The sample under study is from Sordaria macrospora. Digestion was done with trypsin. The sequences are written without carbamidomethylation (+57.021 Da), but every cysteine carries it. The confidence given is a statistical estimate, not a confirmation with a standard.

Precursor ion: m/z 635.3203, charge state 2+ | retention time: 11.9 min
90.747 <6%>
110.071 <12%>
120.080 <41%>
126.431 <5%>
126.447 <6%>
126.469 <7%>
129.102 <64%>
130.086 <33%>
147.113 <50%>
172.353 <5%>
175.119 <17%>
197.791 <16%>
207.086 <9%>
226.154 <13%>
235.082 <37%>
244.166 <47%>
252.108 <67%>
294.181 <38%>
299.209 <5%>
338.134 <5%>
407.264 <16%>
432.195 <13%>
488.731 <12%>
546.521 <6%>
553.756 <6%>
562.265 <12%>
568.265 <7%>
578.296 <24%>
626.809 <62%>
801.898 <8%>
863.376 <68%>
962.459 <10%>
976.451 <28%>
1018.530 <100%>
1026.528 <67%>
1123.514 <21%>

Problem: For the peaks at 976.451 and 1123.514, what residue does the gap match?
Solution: Measured gap 147.063 versus residue mass 147.068: a match to phenylalanine (F).

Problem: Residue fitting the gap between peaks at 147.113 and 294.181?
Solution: A gap of 147.068 fits phenylalanine (F), residue mass 147.068.

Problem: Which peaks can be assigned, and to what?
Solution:
mz,ion
110.071,immonium H
120.080,immonium F
129.102,y1-H2O
130.086,y1-NH3
147.113,y1
235.082,b2-NH3
252.108,b2
294.181,y2
407.264,y3
432.195,b8++
488.731,b9++
553.756,b10-NH3++
562.265,b10++
578.296,y10++
626.809,precursor-NH3++
863.376,b8
976.451,b9
1018.530,y9
1123.514,b10

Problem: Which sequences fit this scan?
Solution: NHGGRPEDLFK
Est. probability: 99%

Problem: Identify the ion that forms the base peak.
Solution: The identity of the m/z 1018.530 peak is y9: the last 9 residues (GGRPEDLFK), charge 1+.

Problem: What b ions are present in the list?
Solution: b2, b8, b9 and b10.

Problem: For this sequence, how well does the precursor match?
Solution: The mass error is -0.1 ppm, as the calculated m/z is 635.3204.

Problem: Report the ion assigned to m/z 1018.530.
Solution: The peak at m/z 1018.530 is assigned to y9, which represents the last 9 residues (GGRPEDLFK), charge 1+.